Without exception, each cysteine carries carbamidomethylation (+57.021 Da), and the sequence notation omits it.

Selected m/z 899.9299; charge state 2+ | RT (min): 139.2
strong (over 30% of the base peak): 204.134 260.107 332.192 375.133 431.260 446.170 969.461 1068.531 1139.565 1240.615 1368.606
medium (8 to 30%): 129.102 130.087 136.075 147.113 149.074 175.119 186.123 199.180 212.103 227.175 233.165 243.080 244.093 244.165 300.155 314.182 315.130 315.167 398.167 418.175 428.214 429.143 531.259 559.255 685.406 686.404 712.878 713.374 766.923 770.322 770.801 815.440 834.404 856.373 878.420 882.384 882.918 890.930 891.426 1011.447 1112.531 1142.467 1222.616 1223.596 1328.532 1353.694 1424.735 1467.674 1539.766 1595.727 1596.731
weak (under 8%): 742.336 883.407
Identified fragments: 147.113 = y1 +K, 204.134 = y2 +G, 332.192 = y3 +Q, 431.260 = y4 +V, 742.336 = y7 +SSD(na), 856.373 = y8 +N, 969.461 = y9 +I, 1068.531 = y10 +V, 1139.565 = y11 +A, 1240.615 = y12 +T, 1353.694 = y13 +I, 1424.735 = y14 +A, 712.878 = y14^2+, 1539.766 = y15 +D, 260.107 = b2 +MQ, 375.133 = b3 +D, 446.170 = b4 +A, 559.255 = b5 +I, 1368.606 = b13, 1467.674 = b14 +V, 1595.727 = b15 +Q, 129.102 = y1-18, 130.087 = y1-17, 186.123 = y2-18, 314.182 = y3-18, 315.167 = y3-17, 1223.596 = y12-17, 243.080 = b2-17, 429.143 = b4-17, 418.175 = a4, 531.259 = a5, 890.930 = precursor-18^2+, 891.426 = precursor-17^2+, 244.093 = internal QD, 300.155 = internal DAI, 315.130 = internal QDA, 428.214 = internal QDAI, 713.374 = y14^2+ isotope, 1596.731 = b15 isotope
Sequences that fit:
* MQDAITAVINSSDVQGK plus a sodium ion in place of a proton (+21.982 Da), site not determined (90%)
Measured neutral mass: 1797.845 Da

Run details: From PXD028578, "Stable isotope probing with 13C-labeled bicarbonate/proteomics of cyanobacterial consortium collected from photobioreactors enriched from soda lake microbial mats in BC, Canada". Cell pellets lysed in SDT buffer with bead beating and heating; FASP tryptic digestion; nanoLC on 50 cm PepMap C18 column, 260 min gradient, Q Exactive Plus Orbitrap; 13C/12C of peptides by Calis-p. The sample: organism: cyanobacterial consortium (Candidatus Phormidium alkaliphilum with heterotrophic bacteria); material: cell pellet; treatment: 13C-bicarbonate (2% 13C); setting: stirred photobioreactor, 16:8 h light:dark. Proteins were digested with trypsin. Precursor fragmentation: HCD.